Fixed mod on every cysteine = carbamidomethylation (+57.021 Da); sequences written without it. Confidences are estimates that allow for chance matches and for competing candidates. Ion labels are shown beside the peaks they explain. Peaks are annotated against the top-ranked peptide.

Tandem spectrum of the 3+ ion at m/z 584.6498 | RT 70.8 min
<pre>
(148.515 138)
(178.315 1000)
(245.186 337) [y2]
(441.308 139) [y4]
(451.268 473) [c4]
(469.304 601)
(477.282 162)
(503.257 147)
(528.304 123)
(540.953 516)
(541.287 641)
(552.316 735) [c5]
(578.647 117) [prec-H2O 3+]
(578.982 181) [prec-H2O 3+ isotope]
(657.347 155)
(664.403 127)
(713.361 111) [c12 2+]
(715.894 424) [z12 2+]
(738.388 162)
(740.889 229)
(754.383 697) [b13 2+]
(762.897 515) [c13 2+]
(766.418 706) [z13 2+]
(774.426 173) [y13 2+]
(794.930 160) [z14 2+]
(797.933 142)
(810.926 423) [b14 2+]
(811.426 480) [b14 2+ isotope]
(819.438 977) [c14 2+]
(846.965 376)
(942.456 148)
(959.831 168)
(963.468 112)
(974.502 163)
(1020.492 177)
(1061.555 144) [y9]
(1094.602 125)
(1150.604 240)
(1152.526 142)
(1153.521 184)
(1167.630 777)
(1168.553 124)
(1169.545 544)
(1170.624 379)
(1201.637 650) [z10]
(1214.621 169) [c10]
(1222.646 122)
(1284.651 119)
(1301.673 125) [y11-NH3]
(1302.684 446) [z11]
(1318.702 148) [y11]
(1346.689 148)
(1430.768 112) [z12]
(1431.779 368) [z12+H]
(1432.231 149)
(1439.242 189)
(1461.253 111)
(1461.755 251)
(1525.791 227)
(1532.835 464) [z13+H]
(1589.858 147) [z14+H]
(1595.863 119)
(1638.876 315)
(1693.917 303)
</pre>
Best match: FGTKTRYEDVNPVLL
Certainty: 0.99
PTMs: none
Monoisotopic mass: 1750.9254 Da
Mass error: +1.2 ppm
Intensity explained: 49%
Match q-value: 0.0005

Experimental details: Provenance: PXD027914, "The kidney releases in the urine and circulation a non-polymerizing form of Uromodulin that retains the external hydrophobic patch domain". Species: Homo sapiens. Experimental condition: method: Orbitrap Fusion Lumos, chymotrypsin digest, EThcD. Protein digestion was performed with chymotrypsin. Fragmentation was carried out by EThcD.